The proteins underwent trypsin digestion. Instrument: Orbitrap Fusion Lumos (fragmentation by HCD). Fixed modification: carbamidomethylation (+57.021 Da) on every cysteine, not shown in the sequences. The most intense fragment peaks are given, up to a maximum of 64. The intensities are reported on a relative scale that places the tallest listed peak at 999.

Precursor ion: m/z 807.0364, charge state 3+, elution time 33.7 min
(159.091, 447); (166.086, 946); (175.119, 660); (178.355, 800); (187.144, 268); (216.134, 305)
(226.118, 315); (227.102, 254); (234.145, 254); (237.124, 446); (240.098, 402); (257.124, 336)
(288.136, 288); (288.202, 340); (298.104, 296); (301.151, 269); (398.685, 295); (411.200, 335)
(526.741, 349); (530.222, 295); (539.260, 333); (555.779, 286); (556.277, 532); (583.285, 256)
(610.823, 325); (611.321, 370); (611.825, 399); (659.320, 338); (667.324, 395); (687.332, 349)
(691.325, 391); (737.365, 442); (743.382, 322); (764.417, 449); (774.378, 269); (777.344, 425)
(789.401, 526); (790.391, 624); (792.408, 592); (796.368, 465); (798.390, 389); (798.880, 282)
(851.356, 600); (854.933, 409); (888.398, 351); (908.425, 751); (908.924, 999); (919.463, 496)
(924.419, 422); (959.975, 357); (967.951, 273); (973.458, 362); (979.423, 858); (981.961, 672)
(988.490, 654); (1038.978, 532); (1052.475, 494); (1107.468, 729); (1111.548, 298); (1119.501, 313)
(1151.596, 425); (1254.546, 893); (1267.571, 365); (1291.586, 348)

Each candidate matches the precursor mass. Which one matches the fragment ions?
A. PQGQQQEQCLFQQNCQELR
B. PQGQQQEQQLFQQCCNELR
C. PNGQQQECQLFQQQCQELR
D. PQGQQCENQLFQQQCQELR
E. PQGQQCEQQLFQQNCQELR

Choice B, PQGQQQEQQLFQQCCNELR. Count of matched b and y ions: 8 for A, 14 for B, 2 for C, 5 for D and 5 for E.

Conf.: 99%
Ions assigned:
- y1, 175.12
- b2, 226.12
- y2, 288.20
- b4, 411.20
- b5, 539.26
- b6, 667.32
- y5, 691.33
- b7, 796.37
- y6, 851.36
- b8, 924.42
- y7, 979.42
- b9, 1052.48
- y8, 1107.47
- y9, 1254.55